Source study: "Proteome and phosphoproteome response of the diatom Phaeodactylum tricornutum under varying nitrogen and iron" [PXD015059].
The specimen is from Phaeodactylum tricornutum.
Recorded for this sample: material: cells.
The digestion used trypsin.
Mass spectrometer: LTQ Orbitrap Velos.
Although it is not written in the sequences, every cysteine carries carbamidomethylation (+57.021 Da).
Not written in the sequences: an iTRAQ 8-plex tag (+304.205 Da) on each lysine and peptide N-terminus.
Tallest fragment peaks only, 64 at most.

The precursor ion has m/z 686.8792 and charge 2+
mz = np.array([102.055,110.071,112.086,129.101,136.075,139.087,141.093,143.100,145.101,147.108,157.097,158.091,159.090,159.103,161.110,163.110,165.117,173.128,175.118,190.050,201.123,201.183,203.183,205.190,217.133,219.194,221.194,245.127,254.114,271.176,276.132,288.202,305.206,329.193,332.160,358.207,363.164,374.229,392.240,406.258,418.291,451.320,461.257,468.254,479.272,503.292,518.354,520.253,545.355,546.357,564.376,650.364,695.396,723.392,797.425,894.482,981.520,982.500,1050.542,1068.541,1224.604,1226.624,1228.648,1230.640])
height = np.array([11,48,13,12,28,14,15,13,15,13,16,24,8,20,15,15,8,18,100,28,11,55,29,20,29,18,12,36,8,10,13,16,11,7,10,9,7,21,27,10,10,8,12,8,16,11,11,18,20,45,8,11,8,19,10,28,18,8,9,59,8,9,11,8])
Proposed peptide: SSPFFQSIR - almost certain
PTMs: only the fixed ones | Formula: C56[13C]7H97N16[15N]O17 | Monoisotopic mass: 1371.7454 Da | Intensity explained: 37% | Backbone bonds with an ion: 7 of 8 | Protein match: Plastid lipid-associated protein/fibrillin conserved domain-containing protein (PTTT1_LOCUS4788, A0A8J9RZ18) | Location: 144-152 | Protein's organism: Phaeodactylum tricornutum | Measured neutral mass: 1371.744 Da
Fragment matches: 175.118 [y1 +R], 288.202 [y2 +I], 503.292 [y4 +QS], 650.364 [y5 +F], 797.425 [y6 +F], 894.482 [y7 +P], 981.520 [y8 +S], 392.240 [b1 +S], 479.272 [b2 +S], 723.392 [b4 +PF], 158.091 [y1-NH3], 271.176 [y2-NH3], 358.207 [y3-NH3], 461.257 [b2-H2O], 1068.541 [b7-NH3], 695.396 [a4], 332.160 [internal SPF], 363.164 [internal FQS], 520.253 [internal PFFQ], 112.086 [imm R-NH3]